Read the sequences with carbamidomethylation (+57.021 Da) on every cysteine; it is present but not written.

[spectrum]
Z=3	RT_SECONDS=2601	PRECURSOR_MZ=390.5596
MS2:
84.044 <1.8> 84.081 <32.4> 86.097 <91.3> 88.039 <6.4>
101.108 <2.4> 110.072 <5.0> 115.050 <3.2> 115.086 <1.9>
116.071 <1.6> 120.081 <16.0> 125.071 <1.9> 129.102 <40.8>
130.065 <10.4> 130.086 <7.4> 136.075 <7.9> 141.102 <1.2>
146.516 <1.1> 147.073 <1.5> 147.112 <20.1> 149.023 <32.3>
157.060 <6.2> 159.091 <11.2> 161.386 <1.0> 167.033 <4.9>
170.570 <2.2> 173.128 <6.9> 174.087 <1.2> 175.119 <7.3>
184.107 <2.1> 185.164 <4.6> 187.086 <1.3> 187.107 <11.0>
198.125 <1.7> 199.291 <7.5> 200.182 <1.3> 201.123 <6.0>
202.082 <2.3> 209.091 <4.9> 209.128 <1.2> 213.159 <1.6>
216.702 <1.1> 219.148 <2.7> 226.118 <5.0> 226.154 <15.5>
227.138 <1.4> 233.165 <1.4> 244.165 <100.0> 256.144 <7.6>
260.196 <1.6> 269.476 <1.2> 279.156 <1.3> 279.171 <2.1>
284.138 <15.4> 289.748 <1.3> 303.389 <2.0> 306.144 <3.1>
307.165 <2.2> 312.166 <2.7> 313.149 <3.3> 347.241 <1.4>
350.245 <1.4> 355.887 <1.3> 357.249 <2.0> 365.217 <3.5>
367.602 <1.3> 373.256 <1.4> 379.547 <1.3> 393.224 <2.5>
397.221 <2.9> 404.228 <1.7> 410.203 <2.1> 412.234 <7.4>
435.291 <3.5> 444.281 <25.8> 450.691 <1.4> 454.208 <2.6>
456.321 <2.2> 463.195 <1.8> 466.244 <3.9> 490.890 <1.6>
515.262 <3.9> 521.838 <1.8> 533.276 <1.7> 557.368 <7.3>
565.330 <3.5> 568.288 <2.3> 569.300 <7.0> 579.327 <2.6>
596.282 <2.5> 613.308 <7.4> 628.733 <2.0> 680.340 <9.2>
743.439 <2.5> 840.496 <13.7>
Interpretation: SNKPWISLPK, probability 0.99
PTMs: none | Theoretical neutral mass: 1168.6604 Da | Intensity explained: 65% | Bonds covered: 8 of 9 | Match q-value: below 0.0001 | Source protein: 40S ribosomal protein S4 (G4VS96) | Position in protein: 232-241 | Order not fixed by the main ion series: S1-N2
Peak labels: y1 = 147.112; y2 = 244.165; y3 = 357.249; y4 = 444.281; y5 = 557.368; y6 = 743.439; y7 = 840.496; b2 = 202.082; b5 = 613.308; y1-H2O = 129.102; y1-NH3 = 130.086; y2-H2O = 226.154; y2-NH3 = 227.138; y7-NH3++ = 412.234; b3-H2O = 312.166; b3-NH3 = 313.149; b4-NH3 = 410.203; b5-NH3 = 596.282; a2 = 174.087; internal IS-CO = 173.128; internal IS = 201.123; internal PW-CO = 256.144; internal PW = 284.138; internal PWI = 397.221; immonium K-NH3 = 84.081; immonium L/I = 86.097; immonium K = 101.108; immonium W = 159.091

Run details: Sample origin: Schistosoma mansoni. The sample: material: esophageal fragment of adult worm; time: adult, 45 days after mouse infection. Digestion of the proteins employed trypsin. Acquisition instrument: Q Exactive HF.